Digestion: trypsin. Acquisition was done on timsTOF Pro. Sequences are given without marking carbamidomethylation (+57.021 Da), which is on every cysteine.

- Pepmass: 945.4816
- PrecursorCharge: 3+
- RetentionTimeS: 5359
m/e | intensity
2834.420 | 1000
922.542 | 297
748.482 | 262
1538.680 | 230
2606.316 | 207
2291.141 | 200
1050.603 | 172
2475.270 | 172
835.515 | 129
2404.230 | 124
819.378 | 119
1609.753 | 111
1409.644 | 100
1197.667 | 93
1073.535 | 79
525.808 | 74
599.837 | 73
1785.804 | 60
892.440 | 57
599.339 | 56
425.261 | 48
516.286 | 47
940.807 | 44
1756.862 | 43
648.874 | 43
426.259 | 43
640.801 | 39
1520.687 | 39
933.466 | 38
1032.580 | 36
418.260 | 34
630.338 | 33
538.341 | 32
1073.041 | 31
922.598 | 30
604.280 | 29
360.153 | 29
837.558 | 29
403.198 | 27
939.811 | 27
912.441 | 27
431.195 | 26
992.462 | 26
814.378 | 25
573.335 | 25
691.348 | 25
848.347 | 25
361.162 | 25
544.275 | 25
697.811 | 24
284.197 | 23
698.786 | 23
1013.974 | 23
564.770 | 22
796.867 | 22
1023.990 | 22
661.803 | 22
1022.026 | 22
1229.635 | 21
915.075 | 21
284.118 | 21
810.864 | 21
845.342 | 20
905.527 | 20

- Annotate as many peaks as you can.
  425.261: y(3)+ +HLR | 538.341: y(4)+ +I | 748.482: y(6)+ +PL | 835.515: y(7)+ +S | 418.260: y(7)++ | 922.542: y(8)+ +S | 1050.603: y(9)+ +Q | 525.808: y(9)++ | 1197.667: y(10)+ +F | 599.339: y(10)++ | 648.874: y(11)++ +V | 1022.026: y(17)++ | 2291.141: y(19)+ +FT | 2404.230: y(20)+ +L | 2475.270: y(21)+ +A | 2606.316: y(22)+ +M | 431.195: b(4)+ | 544.275: b(5)+ +L | 691.348: b(6)+ +F | 1409.644: b(12)+ | 1538.680: b(13)+ +E | 819.378: b(14)++ +V | 905.527: y(8)-NH3+ | 403.198: a(4)+ | 516.286: a(5)+ | 2834.420: precursor+ | 599.837: y(10)++ iso1

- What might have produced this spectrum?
  VEMALFTDHTYTEVFQSSPLIHLR
Confidence: 99%

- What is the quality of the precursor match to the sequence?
  Theoretical m/z = 945.4776, thus error = +4.3 ppm.

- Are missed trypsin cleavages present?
  Count: 0.

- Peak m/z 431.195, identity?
  The peak at m/z 431.195 is b(4)+: the first 4 residues (VEMA), charge 1+.

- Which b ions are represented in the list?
  b4, b5, b6, b12, b13 and b14.